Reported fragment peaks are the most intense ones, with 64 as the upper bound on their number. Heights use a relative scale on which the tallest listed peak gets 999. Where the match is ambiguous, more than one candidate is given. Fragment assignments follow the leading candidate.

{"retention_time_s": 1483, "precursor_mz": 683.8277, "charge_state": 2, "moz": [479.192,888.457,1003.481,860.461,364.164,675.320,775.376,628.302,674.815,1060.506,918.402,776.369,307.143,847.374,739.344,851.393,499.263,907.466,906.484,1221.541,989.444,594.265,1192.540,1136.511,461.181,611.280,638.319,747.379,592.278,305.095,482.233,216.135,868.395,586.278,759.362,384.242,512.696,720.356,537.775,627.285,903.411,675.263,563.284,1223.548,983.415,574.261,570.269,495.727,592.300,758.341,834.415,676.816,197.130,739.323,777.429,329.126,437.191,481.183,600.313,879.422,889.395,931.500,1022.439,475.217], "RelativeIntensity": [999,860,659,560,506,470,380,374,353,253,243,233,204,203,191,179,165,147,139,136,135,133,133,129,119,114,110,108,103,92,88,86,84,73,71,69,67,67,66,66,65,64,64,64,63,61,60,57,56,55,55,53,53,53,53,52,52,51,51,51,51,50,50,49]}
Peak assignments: 307.143: y2, 364.164: y3, 479.192: y4, 592.278: y5, 739.344: y6, 868.395: y7, 983.415: y8, 570.269: y9(2+), 627.285: y10(2+), 384.242: b3, 499.263: b4, 628.302: b5, 775.376: b6, 888.457: b7, 1003.481: b8, 1060.506: b9, 461.181: y4-18, 482.233: b4-17, 611.280: b5-17, 758.341: b6-17, 600.313: a5, 747.379: a6, 860.461: a7, 674.815: prec-18(2+), 675.320: prec-17(2+)
Proposed peptide: LNRDEFIN(+0.98)GC(+57.02)K
Confidence in the match: secure, 99%
PTMs: deamidation on N8 and carbamidomethylation on C10 | Molecular formula: C57H91N17O20S | Calculated monoisotopic mass: 1365.6347 Da | Mass error: +4.5 ppm | Intensity explained: 66% | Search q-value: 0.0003 | Stretches of unproven order: C10-K11

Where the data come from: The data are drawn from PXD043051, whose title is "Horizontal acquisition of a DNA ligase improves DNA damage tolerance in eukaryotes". The sample originates from Adineta vaga. Sample details: material: whole animal soluble protein extract. Peptides were generated by digestion with trypsin. Spectrometer: timsTOF Pro.